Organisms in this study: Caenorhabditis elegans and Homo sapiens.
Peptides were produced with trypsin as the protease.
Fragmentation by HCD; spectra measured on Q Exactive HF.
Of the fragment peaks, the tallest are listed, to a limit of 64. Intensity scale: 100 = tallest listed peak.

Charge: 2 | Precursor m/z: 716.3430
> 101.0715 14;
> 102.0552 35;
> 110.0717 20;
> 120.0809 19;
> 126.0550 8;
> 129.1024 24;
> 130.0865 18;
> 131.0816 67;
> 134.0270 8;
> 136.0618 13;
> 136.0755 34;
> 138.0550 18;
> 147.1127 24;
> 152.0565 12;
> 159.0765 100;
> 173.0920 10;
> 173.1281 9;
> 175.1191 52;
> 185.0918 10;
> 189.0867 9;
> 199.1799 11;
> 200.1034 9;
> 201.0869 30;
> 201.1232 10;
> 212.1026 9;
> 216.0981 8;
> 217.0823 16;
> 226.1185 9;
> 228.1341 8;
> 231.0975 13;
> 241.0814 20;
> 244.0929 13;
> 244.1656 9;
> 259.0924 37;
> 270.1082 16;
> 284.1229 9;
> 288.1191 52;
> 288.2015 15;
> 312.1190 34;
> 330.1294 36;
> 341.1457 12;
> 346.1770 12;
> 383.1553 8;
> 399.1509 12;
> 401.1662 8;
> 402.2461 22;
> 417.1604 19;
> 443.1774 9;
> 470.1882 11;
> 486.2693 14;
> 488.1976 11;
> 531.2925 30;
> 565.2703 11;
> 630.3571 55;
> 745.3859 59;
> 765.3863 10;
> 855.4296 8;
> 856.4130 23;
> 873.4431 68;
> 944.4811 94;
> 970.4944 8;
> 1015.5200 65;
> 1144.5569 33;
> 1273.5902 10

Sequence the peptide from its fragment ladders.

Precursor: m/z 716.3430; charge: 2+; neutral mass: 1430.671 Da.

y fragments, read from the C-terminus, starting with one water and one proton (19.018):
y1 175.1191: +156.1013 = R
y2 288.2015: +113.0824 = L/I
y3 402.2461: +114.0446 = N
y4 531.2925: +129.0464 = E
y5 630.3571: +99.0646 = V
y6 745.3859: +115.0288 = D
y7 873.4431: +128.0572 = Q
y8 944.4811: +71.0380 = A
y9 1015.5200: +71.0389 = A
y10 1144.5569: +129.0369 = E
y11 1273.5902: +129.0333 = E
Going from the last y ion to the whole peptide (MH+): 158.09 = a gap, perhaps A + S, or G + T

Reading the b ions from the N-terminus, with a proton (1.007) as the start:
b2 159.0765: +158.0692 = a gap, perhaps A + S, or G + T
b3 288.1191: +129.0426 = E
b4 417.1604: +129.0413 = E
b5 488.1976: +71.0372 = A

Partial sequence: [gap 158.0692]EEAAQDVENLR. Any L could be I.

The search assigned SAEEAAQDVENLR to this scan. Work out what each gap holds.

The gap of 158.0692 is SA, calculated 158.069.
Total: 1430.664 Da calculated, 1430.671 Da from the precursor.

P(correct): 99%
Peak identities:
y1: 175.1191
y2: 288.2015
y3: 402.2461
y4: 531.2925
y5: 630.3571
y6: 745.3859
y7: 873.4431
y8: 944.4811
y9: 1015.5200
y10: 1144.5569
y11: 1273.5902
b2: 159.0765
b3: 288.1191
b4: 417.1604
b5: 488.1976
y7-H2O: 855.4296
y7-NH3: 856.4130
b3-H2O: 270.1082
b4-H2O: 399.1509
b5-H2O: 470.1882
a2: 131.0816
internal-AE-CO: 173.0920
internal-AQ: 200.1034
internal-AE: 201.0869
internal-QD-CO: 216.0981
internal-NL: 228.1341
internal-EE-CO: 231.0975
internal-EE-H2O: 241.0814
internal-QD: 244.0929
internal-EE: 259.0924
internal-AEE-H2O: 312.1190
internal-AEE: 330.1294
internal-AEEA: 401.1662
immonium Q: 101.0715
immonium E: 102.0552